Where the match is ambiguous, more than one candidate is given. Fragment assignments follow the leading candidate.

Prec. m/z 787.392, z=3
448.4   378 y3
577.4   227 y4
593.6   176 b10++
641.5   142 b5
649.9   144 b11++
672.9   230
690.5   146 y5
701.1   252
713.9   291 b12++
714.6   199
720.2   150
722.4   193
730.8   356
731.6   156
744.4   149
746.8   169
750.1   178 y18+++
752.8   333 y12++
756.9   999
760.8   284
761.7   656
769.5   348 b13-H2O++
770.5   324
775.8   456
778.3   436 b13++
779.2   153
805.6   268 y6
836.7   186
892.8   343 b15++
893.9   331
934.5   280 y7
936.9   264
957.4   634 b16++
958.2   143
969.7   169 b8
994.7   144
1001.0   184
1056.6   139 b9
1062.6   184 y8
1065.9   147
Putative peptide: IRELESQISELQEDLESE(+57.02)R
Conf.: moderate
Other possibilities: -

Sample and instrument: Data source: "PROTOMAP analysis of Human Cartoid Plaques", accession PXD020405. Taxon: Homo sapiens. The study compares the proteome of ruptured (ulcerated) regions of human carotid atherosclerotic plaques with stable plaque tissue from the same specimens, using the PROTOMAP approach. Peptides were generated by digestion with trypsin. Which fragmentation method? CID. Fragments were measured at unit resolution, so match them within 0.5 m/z.